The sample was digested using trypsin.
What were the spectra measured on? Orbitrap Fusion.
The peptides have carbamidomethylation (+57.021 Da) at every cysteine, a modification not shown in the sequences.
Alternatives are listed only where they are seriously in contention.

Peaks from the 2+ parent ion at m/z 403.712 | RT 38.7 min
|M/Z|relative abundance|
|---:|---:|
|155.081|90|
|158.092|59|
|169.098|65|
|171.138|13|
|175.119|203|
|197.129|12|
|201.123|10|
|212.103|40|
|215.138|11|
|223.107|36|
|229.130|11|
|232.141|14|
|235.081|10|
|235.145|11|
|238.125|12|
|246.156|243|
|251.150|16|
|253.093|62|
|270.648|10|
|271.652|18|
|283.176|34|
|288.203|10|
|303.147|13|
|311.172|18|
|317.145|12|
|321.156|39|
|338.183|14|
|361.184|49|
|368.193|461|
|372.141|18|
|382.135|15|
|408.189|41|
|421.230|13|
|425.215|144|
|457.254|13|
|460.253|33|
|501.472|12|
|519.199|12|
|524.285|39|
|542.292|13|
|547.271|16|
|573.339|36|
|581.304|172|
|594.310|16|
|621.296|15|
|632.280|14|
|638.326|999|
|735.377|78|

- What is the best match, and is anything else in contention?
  {"APGGVSYR": "secure, 99%"}

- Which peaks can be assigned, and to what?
  int(PG) 155.081; y1-NH3 158.092; b2 169.098; y1 175.119; int(PGG) 212.103; int(PGGV) 311.172; y2-NH3 321.156; y2 338.183; y7²⁺ 368.193; y3-NH3 408.189; y3 425.215; y4 524.285; y5 581.304; y6-NH3 621.296; y6 638.326; y7 735.377
Another precursor seems to contribute: LHDHEIVDAR, 3+, precursor 402.21. Ions: y2 246.156; b2 251.150; y3 361.184; y4 460.253; y5 573.339; b5 632.280